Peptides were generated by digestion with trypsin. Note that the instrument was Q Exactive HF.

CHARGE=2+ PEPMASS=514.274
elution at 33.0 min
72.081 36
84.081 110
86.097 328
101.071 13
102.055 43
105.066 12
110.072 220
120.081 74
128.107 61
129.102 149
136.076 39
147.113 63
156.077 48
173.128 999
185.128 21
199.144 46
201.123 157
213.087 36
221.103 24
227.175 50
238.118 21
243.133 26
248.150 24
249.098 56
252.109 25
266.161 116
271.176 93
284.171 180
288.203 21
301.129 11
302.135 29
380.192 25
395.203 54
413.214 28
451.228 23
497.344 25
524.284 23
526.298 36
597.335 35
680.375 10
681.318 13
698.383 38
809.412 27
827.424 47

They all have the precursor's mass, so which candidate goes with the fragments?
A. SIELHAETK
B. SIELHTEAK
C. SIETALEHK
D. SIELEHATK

C.

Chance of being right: 0.99
Peak assignments: y1 = 147.11; y2 = 284.17; y3 = 413.21; y4 = 526.30; y5 = 597.34; y6 = 698.38; y7 = 827.42; b2 = 201.12; y1-H2O = 129.10; y2-H2O = 266.16; y3-H2O = 395.20; y6-H2O = 680.38; y7-H2O = 809.41; a2 = 173.13; int AL = 185.13; int IE = 243.13; int ETA = 302.14; int LEH = 380.19; int ALEH = 451.23; imm(K-NH3) = 84.08; imm(L/I) = 86.10; imm(E) = 102.06; imm(H) = 110.07